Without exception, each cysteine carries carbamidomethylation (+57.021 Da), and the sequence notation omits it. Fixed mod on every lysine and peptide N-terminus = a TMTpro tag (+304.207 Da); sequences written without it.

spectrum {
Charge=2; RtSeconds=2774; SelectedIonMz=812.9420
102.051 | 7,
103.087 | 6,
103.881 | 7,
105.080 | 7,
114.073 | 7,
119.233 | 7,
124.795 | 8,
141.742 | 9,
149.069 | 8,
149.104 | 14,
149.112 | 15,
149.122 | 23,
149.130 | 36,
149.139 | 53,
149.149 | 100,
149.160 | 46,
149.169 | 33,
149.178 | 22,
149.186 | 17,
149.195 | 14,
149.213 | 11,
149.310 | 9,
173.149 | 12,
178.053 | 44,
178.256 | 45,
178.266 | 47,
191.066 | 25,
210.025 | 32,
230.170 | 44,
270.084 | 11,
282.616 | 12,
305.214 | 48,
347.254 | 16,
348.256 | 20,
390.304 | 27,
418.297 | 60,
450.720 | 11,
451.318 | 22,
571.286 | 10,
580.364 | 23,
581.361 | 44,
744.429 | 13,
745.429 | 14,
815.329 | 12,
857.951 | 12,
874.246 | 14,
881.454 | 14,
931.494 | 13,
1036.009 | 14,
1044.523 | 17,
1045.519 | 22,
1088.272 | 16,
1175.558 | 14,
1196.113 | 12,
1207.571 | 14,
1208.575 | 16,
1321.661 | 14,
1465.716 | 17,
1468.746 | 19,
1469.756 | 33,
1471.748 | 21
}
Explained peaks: {"418.297": "b1", "305.214": "whole tag", "581.361": "b2", "390.304": "a1", "580.364": "y2", "451.318": "y1", "1045.519": "b6", "1044.523": "y6", "1208.575": "y7 iso1", "1207.571": "y7", "881.454": "y5", "744.429": "b3"}
What it could be:
#1 LYYGEDEK, 0.99
PTMs: only the fixed ones; Elemental formula: C62[13C]14H115N11[15N]4O23; Monoisotopic mass: 1623.8641 Da

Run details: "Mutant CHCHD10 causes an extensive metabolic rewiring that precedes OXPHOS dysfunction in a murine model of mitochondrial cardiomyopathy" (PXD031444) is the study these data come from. The sample under study is from Mus musculus. Recorded for this sample: material: heart. The sample was digested using trypsin. Acquisition: HCD on Orbitrap Fusion Lumos.